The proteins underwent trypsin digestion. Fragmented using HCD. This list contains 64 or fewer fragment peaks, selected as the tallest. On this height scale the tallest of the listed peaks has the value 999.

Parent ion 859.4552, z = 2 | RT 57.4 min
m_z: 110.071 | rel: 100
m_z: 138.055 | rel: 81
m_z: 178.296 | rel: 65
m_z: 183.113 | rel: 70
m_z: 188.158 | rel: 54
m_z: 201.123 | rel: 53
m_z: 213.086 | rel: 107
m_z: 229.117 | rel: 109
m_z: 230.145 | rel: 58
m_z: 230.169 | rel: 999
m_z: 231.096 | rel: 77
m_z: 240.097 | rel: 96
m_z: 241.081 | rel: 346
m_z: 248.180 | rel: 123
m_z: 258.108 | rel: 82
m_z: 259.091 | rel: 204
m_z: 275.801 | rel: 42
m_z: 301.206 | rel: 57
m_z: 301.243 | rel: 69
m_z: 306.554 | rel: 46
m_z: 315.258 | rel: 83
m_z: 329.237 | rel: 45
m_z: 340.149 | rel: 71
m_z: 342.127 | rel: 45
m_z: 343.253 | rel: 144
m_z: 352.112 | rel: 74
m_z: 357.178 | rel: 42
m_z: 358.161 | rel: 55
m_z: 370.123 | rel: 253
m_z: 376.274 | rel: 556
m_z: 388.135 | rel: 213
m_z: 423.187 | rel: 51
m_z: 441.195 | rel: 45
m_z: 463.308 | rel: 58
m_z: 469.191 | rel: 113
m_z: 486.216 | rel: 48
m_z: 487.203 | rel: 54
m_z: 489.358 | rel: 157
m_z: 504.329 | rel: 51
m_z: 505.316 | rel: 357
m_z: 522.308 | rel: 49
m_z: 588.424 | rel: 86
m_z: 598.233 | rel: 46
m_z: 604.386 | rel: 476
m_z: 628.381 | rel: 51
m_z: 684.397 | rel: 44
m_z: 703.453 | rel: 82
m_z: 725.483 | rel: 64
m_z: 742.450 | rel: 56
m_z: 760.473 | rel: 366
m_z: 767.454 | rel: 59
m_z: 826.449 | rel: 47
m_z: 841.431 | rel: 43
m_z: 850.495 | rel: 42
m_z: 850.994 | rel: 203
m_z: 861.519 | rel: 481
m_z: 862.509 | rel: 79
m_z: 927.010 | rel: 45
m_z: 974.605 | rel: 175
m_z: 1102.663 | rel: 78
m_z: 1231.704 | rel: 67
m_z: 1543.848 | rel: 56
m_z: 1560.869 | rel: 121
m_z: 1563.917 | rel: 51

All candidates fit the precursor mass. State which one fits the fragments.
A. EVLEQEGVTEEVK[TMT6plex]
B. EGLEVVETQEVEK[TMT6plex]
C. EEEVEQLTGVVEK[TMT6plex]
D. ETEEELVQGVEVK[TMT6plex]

The answer is C.

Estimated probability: 0.99
Ions assigned:
- 230.169: cleaved tag
- 376.274: y1
- 861.519: y6
- 604.386: y3
- 760.473: y5
- 505.316: y2
- 241.081: b2-H2O
- 370.123: b3-H2O
- 388.135: b3
- 259.091: b2
- 974.605: y7
- 469.191: b4-H2O
- 229.117: int. EV
- 240.097: int. EQ-H2O
- 703.453: y4
- 258.108: int. EQ
- 1102.663: y8
- 231.096: a2
- 340.149: int. EEV-H2O
- 1231.704: y9
- 358.161: int. EEV
- 487.203: b4
- 201.123: int. EV-CO
- 486.216: int. EVEQ
- 598.233: b5-H2O
- 357.178: int. VEQ